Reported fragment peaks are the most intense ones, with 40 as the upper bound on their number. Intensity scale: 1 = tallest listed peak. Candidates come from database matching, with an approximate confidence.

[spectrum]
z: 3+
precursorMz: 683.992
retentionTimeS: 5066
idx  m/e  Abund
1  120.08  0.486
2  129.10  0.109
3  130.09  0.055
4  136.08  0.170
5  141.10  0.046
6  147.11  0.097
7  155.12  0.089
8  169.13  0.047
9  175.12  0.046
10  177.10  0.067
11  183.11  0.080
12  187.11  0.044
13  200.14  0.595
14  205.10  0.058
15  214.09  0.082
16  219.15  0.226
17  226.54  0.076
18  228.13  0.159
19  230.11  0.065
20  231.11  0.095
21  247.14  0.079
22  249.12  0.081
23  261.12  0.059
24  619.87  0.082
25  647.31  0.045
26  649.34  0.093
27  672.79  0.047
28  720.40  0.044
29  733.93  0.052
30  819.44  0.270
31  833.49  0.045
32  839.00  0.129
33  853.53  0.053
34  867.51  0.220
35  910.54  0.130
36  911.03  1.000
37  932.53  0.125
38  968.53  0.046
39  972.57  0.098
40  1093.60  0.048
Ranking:
1. FVFMNLDDFEKM(ox)EIQK | weak
2. FVFM(ox)NLDDFEKMEIQK | very weak
Neutral mass: 2048.954 Da
Identified fragments (best match): 120.08 (imm(F)); 219.15 (a2); 129.10 (y1-H2O); 147.11 (y1); 247.14 (b2); 130.09 (y1-NH3); 647.31 (y5-NH3)

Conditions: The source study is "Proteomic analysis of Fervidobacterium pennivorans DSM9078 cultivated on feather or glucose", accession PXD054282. Species of origin: Fervidobacterium pennivorans DSM 9078. Experimental condition: strain: DSM 9078; genome: CP003260. The digest was prepared with trypsin. What were the spectra measured on? Orbitrap Exploris 480.